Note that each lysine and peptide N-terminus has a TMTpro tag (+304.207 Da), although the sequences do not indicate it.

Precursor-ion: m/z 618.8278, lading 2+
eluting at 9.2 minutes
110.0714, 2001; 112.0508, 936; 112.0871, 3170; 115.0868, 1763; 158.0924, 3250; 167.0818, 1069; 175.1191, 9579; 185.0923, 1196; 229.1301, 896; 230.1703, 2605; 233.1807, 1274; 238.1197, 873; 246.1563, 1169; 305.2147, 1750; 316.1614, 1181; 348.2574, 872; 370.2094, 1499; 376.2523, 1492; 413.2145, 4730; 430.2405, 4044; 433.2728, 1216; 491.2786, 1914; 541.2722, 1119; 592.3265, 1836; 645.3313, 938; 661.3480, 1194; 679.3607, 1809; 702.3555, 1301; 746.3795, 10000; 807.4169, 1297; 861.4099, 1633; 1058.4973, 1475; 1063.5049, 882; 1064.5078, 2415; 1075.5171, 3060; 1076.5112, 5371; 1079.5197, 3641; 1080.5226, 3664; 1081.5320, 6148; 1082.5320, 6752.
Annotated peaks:
175.1191: y(1)
246.1563: y(2)
430.2405: y(4)
645.3313: y(6)
746.3795: y(7)
861.4099: y(8)
376.2523: b(1)
491.2786: b(2)
592.3265: b(3)
679.3607: b(4)
807.4169: b(5)
158.0924: y(1)-NH3
229.1301: y(2)-NH3
316.1614: y(3)-NH3
413.2145: y(4)-NH3
541.2722: y(5)-NH3
661.3480: b(4)-H2O
348.2574: a(1)
167.0818: internal PS-H2O
185.0923: internal PS
112.0871: Imm-R-NH3
305.2147: cleaved tag
Best candidate: ADTSQPSAR
ID confidence: secure
Other possibilities: nothing close
Modified residues: only the fixed ones
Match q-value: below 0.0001
Source protein: Histone-lysine N-methyltransferase EHMT2 (EHMT2, Q96KQ7)
Taxon: Homo sapiens
Precursor neutral mass: 1235.641 Da
Order taken from the database: P6-S7

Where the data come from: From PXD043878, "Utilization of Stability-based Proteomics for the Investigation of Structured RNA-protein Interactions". This one is from Homo sapiens. The sample: strain: LNCaP; material: nuclear lysate. The peptides result from digestion with trypsin. The measurements used Orbitrap Exploris 480 as the mass spectrometer and HCD for fragmentation.